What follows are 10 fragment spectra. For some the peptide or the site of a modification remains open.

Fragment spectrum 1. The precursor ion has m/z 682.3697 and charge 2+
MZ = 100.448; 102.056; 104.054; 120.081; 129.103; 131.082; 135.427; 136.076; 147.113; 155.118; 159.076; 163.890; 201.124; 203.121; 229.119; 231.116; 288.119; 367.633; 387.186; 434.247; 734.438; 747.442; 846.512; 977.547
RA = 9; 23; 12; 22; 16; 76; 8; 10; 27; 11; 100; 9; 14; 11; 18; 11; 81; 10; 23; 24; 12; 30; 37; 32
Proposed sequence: SAEVMVSILGVMK
Estimated probability: 0.99
Alternatives: nothing close
Calculated mass: 1362.7251 Da
Backbone bonds with an ion: 7 of 12
Protein match: Surfactin synthase subunit 2 (srfAB, Q04747)
Fragment matches: Imm-E at 102.056 | Imm-M at 104.054 | y1-H2O at 129.103 | a2 at 131.082 | y1 at 147.113 | b2 at 159.076 | int. SI at 201.124 | int. VM-CO at 203.121 | int. EV at 229.119 | int. VM at 231.116 | b3 at 288.119 | b4 at 387.186 | y4 at 434.247 | y7 at 747.442 | y8 at 846.512 | y9 at 977.547

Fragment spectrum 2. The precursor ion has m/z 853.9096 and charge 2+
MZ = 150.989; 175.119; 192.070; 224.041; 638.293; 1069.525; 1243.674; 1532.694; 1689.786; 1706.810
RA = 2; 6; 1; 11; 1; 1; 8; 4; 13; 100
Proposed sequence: RAVEELQNEYGQDR
Estimated probability: 0.60
Alternatives: nothing close
Fragment matches: y1 at 175.119 | y5 at 638.293 | b9 at 1069.525 | b13 at 1532.694 | parent at 1706.810

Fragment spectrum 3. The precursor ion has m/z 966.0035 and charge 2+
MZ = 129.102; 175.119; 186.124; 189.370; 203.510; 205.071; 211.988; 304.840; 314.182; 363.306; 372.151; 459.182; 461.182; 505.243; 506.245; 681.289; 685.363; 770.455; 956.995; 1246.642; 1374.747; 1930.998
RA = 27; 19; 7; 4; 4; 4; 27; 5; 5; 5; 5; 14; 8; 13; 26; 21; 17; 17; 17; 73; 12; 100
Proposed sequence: ENQGKKPYTDQPEIKR
Estimated probability: 0.90
Alternatives: nothing close
Calculated mass: 1929.9908 Da
Backbone bonds with an ion: 5 of 15
Protein match: Uncharacterized zinc protease YmfH (ymfH, O31766)
Fragment matches: y1 at 175.119 | int. QGK at 314.182 | b3 at 372.151 | b6 at 685.363 | y6 at 770.455 | parent-H2O^2 at 956.995 | y10 at 1246.642 | y11 at 1374.747 | parent at 1930.998

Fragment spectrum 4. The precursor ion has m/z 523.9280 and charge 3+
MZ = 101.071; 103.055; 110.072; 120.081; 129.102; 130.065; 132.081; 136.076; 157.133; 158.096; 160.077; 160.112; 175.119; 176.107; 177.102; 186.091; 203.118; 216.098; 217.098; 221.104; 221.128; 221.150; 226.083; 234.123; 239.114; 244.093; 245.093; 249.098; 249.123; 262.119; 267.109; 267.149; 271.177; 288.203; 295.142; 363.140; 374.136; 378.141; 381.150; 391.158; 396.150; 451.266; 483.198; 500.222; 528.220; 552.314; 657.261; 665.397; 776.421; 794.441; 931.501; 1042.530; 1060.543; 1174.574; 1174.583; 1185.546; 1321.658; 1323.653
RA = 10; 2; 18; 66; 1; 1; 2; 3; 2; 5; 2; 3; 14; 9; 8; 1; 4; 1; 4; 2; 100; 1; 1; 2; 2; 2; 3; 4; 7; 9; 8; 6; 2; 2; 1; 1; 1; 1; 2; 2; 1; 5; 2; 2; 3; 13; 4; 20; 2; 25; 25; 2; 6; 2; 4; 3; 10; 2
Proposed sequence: TFSSC[+71.0371]SAVAPKTGSR
Estimated probability: 0.60
Alternatives: nothing close
Fragment matches: Imm-F at 120.081 | y1 at 175.119 | a2 at 221.128 | b2 at 249.123 | y13 at 1321.658

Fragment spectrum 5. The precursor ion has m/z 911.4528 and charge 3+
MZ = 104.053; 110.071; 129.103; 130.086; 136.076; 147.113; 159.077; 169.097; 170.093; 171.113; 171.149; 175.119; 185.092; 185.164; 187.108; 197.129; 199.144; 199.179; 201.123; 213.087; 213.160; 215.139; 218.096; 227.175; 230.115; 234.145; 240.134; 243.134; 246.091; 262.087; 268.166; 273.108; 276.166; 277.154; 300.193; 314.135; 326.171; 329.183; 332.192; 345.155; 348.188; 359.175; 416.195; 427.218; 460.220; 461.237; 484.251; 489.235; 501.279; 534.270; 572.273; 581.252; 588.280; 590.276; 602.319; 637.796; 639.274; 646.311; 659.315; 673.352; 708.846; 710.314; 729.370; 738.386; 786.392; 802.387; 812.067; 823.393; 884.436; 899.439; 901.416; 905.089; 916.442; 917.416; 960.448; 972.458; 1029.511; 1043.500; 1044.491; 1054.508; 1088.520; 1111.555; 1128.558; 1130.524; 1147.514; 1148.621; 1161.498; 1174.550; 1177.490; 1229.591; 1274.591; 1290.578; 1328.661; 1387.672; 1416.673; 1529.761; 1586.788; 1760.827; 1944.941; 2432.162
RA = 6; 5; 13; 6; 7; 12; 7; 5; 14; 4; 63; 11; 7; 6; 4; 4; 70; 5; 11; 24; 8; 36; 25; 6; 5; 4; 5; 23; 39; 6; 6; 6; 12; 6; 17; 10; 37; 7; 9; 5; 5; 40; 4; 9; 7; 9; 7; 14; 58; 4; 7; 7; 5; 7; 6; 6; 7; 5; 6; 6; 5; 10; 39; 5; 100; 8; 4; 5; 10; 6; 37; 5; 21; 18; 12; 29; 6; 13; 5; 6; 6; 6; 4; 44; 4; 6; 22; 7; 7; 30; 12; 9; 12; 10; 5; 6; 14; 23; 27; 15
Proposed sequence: VVTPDLYIAC[+71.0371]GISGAIQHLAGM[+15.9949]SNSK
Estimated probability: 0.90
Alternatives: nothing close
Protein match: Electron transfer flavoprotein subunit alpha (etfA, P94551)
Fragment matches: Imm-M at 104.053 | Imm-H at 110.071 | y1-H2O at 129.103 | y1-NH3 at 130.086 | Imm-Y at 136.076 | y1 at 147.113 | a2 at 171.149 | b2 at 199.144 | y2 at 234.145 | b3 at 300.193 | int. TPD at 314.135 | int. PDL at 326.171 | int. ISGA at 329.183 | y3 at 348.188 | int. IAC[+71.0371] at 359.175 | int. IAC[+71.0371]G at 416.195 | int. TPDL at 427.218 | int. PDLY at 489.235 | int. PDLYI at 602.319 | y6 at 639.274 | y7-CH4SO at 646.311 | int. PDLYIA at 673.352 | y14^2 at 708.846 | y7 at 710.314 | y8 at 823.393 | y18-CH4SO^2 at 884.436 | y18^2 at 916.442 | y9 at 960.448 | y20^2 at 1054.508 | y10 at 1088.520 | b10-H2O at 1128.558 | y14 at 1416.673 | y15 at 1529.761 | y16 at 1586.788 | y17 at 1760.827 | y19 at 1944.941

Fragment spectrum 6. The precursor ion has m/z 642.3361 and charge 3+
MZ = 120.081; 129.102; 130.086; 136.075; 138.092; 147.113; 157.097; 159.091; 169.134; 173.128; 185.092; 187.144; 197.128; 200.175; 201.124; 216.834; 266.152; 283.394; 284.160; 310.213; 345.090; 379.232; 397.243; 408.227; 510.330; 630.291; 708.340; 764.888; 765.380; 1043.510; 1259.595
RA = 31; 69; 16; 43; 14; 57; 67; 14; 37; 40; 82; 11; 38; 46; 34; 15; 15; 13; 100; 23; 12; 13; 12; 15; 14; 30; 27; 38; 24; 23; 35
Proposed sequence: SPVILGVSEGAGRYMGGFK
Estimated probability: 0.90
Alternatives: nothing close
Calculated mass: 1923.9877 Da
Backbone bonds with an ion: 8 of 18
Protein match: Probable fructose-bisphosphate aldolase (fbaA, P13243)
Fragment matches: Imm-F at 120.081 | y1-H2O at 129.102 | y1-NH3 at 130.086 | Imm-Y at 136.075 | y1 at 147.113 | a2 at 157.097 | int. PV-CO at 169.134 | b2 at 185.092 | int. PV at 197.128 | b3-H2O at 266.152 | b3 at 284.160 | int. PVI at 310.213 | b4-H2O at 379.232 | b4 at 397.243 | y4 at 408.227 | b5 at 510.330 | y12^2 at 630.291 | y14^2 at 708.340 | y15^2 at 764.888 | y10 at 1043.510 | y12 at 1259.595

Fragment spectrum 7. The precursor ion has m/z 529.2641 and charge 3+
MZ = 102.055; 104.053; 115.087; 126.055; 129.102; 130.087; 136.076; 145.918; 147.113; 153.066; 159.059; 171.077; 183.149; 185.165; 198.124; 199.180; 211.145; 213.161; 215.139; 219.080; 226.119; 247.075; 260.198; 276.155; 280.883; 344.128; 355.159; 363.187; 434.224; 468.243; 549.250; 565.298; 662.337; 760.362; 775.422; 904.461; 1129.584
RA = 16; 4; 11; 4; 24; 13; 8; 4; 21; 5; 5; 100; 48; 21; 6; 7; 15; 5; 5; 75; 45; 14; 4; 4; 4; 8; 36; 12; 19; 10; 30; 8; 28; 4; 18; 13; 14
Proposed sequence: DMPIPQELIDASEK
Estimated probability: 0.99
Alternatives: nothing close
Calculated mass: 1584.7705 Da
Backbone bonds with an ion: 11 of 13
Protein match: HPr kinase/phosphorylase (hprK, O34483)
Fragment matches: Imm-E at 102.055 | Imm-M at 104.053 | y1-H2O at 129.102 | y1-NH3 at 130.087 | y1 at 147.113 | int. PI-CO at 183.149 | int. PQ-CO at 198.124 | int. PI at 211.145 | a2 at 219.080 | int. PQ at 226.119 | b2 at 247.075 | y2 at 276.155 | b3 at 344.128 | int. PQE at 355.159 | y3 at 363.187 | y4 at 434.224 | int. IPQE at 468.243 | y5 at 549.250 | y10^2 at 565.298 | y6 at 662.337 | y7 at 775.422 | y8 at 904.461 | y10 at 1129.584

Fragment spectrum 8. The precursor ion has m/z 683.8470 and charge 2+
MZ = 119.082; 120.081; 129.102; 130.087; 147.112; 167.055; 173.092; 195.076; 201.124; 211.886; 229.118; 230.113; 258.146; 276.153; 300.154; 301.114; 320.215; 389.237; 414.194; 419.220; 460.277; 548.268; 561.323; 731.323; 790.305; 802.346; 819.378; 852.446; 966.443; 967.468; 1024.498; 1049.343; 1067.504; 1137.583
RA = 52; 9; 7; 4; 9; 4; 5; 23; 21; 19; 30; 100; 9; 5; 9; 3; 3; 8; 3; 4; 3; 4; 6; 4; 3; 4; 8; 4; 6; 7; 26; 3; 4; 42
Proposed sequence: TQLGDQYTALEK
Estimated probability: 0.99
Alternatives: nothing close
Calculated mass: 1365.6776 Da
Backbone bonds with an ion: 9 of 11
Protein match: Foldase protein PrsA (prsA, P24327)
Fragment matches: y1-H2O at 129.102 | y1-NH3 at 130.087 | y1 at 147.112 | int. TA at 173.092 | b2 at 230.113 | y2-H2O at 258.146 | y2 at 276.153 | int. GDQ at 301.114 | y3 at 389.237 | y4 at 460.277 | y5 at 561.323 | y7 at 852.446 | y8 at 967.468 | y9 at 1024.498 | y10 at 1137.583

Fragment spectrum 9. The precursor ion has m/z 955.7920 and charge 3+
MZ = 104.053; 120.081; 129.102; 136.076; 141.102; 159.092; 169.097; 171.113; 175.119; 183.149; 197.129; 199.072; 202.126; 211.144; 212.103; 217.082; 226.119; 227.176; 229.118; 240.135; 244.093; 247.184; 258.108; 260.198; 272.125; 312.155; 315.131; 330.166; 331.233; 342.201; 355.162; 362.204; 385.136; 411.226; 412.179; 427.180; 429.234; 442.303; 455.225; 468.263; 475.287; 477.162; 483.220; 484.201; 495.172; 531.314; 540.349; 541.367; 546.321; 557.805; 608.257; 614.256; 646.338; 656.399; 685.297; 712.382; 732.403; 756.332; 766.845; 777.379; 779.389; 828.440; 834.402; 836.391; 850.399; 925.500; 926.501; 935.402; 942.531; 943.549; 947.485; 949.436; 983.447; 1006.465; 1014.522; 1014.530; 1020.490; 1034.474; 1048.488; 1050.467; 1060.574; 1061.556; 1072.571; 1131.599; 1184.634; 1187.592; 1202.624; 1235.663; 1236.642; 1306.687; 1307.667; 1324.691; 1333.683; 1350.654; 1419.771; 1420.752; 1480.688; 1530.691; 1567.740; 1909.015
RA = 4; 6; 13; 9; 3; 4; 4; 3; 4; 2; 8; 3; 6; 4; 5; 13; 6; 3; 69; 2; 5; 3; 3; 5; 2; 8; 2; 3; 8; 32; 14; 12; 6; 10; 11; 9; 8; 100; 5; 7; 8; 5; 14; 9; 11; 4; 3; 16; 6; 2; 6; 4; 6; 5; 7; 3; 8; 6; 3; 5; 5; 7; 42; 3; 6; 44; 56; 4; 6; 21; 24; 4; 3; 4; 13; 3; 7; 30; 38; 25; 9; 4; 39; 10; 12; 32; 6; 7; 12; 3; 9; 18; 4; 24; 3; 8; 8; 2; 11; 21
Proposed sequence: RGEFM(ox)NEAVPAGEGAMAAILGMDAEALK
Estimated probability: 0.70
Alternatives: RGEFMNEAVPAGEGAM(ox)AAILGMDAEALK (0.20)
Protein match: Malonyl CoA-acyl carrier protein transacylase (fabD, P71019)
Fragment matches (best match): Imm-M at 104.053 | Imm-F at 120.081 | y1-H2O at 129.102 | y2 at 260.198 | y3 at 331.233 | y5 at 531.314 | y6 at 646.338 | b15^2 at 766.845 | y7 at 777.379 | y8 at 834.402 | y9 at 947.485 | b9 at 1050.467 | y10 at 1060.574 | y11 at 1131.599 | y12-H2O at 1184.634 | y13 at 1333.683

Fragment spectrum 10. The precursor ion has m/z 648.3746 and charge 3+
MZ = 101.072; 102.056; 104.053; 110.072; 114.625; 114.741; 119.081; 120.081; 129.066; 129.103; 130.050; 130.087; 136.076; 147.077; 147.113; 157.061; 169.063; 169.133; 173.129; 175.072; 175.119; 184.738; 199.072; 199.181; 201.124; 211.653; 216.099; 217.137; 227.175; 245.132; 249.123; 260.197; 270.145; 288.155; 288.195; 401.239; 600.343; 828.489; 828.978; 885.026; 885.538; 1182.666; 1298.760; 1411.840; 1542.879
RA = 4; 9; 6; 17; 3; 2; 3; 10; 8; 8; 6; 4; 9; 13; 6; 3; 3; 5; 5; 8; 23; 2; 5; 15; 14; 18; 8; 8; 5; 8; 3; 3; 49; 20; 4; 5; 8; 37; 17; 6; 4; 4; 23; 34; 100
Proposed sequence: SSLIMLVSALAGRENILR
Estimated probability: 0.90
Alternatives: nothing close
Calculated mass: 1942.1034 Da
Backbone bonds with an ion: 7 of 17
Protein match: S-adenosylmethionine:tRNA ribosyltransferase-isomerase (queA, O32054)
Fragment matches: int. AG-CO at 101.072 | Imm-E at 102.056 | Imm-M at 104.053 | int. AG at 129.066 | a2 at 147.077 | b2-H2O at 157.061 | int. SL-CO at 173.129 | b2 at 175.072 | y1 at 175.119 | int. LI-CO at 199.181 | int. SL at 201.124 | int. IM-CO at 217.137 | int. LI at 227.175 | int. IM at 245.132 | b3-H2O at 270.145 | b3 at 288.155 | b4 at 401.239 | y11^2 at 600.343 | y15^2 at 828.489 | y16^2 at 885.026 | y11-NH3 at 1182.666 | y12 at 1298.760 | y13 at 1411.840 | y14 at 1542.879

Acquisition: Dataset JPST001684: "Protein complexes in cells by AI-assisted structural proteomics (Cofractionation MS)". In terms of species, the sample is from Bacillus subtilis subsp. subtilis str. 168. Protein digestion was performed with trypsin. Instrument: Q Exactive.